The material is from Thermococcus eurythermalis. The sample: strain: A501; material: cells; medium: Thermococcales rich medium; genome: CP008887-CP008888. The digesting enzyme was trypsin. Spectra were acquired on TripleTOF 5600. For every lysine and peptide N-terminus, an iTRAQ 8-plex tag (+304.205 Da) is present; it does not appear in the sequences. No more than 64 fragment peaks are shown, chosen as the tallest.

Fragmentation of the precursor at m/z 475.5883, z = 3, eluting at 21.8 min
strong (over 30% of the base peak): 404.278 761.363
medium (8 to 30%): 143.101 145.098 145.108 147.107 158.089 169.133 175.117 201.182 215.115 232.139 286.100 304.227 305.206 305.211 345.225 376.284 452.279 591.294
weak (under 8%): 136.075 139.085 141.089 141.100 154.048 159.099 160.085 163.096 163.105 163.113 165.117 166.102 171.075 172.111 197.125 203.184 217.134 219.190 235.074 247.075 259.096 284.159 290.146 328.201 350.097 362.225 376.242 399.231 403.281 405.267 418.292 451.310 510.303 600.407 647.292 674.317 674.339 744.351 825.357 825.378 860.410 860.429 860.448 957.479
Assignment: VPVSM[Oxidation]DMLGR - 95%
Molecular formula: C53[13C]7H105N16[15N]O18S2 | Monoisotopic mass: 1423.7470 Da | Error: -2.8 ppm | Explained intensity: 50% | Cleavages seen: 6 of 9 | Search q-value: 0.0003 | Protein: A-type ATP synthase subunit B (atpB, A0A097QSI9) | Residues: 80-89 | Organism: Thermococcus eurythermalis | Neutral mass: 1423.743 Da | Residues whose order the peaks leave open: P2-V3, S4-M5, D6-M7
Identified fragments:
| m/z | ion |
|---|---|
| 404.278 | b1 |
| 761.363 | y7-CH4SO |
| 305.211 | whole tag |
| 175.117 | y1 |
| 591.294 | y5 |
| 376.284 | a1 |
| 158.089 | y1-NH3 |
| 345.225 | y3 |
| 232.139 | y2 |
| 215.115 | y2-NH3 |
| 860.429 | y8-CH4SO |
| 328.201 | y3-NH3 |
| 825.357 | y7 |
| 284.159 | int(PVS) |
| 957.479 | y9-CH4SO |
| 600.407 | b3 |